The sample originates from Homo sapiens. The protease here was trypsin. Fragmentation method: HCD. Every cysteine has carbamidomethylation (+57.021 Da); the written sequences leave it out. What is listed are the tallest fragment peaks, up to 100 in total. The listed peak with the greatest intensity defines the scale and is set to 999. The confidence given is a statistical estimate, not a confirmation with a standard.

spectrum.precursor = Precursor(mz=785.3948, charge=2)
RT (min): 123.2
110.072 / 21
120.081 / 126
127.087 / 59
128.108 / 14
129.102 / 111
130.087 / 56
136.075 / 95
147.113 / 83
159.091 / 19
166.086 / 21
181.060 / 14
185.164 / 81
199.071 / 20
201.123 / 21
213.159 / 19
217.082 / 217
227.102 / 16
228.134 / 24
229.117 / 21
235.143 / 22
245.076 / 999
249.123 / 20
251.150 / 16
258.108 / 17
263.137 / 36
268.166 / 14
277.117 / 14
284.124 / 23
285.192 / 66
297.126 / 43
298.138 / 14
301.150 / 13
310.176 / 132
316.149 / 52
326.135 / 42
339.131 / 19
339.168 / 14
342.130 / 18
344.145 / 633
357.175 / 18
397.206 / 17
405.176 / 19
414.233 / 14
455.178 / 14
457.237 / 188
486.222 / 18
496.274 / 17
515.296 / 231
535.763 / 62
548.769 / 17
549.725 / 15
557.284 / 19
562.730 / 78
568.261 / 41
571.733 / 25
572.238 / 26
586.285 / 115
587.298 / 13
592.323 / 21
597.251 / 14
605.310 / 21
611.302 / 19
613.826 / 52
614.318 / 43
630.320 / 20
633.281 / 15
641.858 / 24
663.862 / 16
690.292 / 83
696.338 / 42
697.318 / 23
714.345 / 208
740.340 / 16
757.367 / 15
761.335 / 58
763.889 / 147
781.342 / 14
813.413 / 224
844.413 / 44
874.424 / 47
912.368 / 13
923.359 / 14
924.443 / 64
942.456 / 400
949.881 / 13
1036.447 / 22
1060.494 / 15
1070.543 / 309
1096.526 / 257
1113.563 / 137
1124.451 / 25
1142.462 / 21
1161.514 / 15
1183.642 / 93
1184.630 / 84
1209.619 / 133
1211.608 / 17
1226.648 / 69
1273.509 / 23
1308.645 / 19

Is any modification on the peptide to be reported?
Yes. Reportable: carbamylation on K5.

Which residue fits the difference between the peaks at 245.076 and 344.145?
The gap is 99.069, which matches valine (V), residue mass 99.068.

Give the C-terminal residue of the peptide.
K = lysine.

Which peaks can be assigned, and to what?
120.08: F immonium
129.10: y1-H2O
130.09: y1-NH3
136.08: Y immonium
147.11: y1
185.16: int(VI-CO)
201.12: int(EV-CO)
213.16: int(VI)
217.08: a2
228.13: int(VQ)
229.12: int(EV)
245.08: b2
249.12: int(EF-CO)
258.11: int(QE)
277.12: int(EF)
285.19: int(IK[Carbamyl])
301.15: int(K[Carbamyl]E)
310.18: y2
316.15: a3
326.14: b3-H2O
339.17: int(EVQ-H2O)
344.15: b3
357.18: int(EVQ)
405.18: int(QEF)
414.23: int(IK[Carbamyl]E)
486.22: int(EVQE)
586.29: y4
605.31: y9-NH3 2+
611.30: b5-NH3
613.83: y9 2+
696.34: y5-H2O
697.32: y5-NH3
714.35: y5
740.34: b6-NH3
757.37: b6
813.41: y6
924.44: y7-H2O
942.46: y7
1096.53: b9-NH3
1209.62: y9-NH3
1226.65: y9

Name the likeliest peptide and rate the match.
  DEVIK[Carbamyl]EVQEFYK - 99%

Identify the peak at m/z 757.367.
m/z 757.367 is b6: the first 6 residues (DEVIKE), charge 1+.

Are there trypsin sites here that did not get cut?
No missed sites.

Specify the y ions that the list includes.
y1, y2, y4, y5, y6, y7 and y9.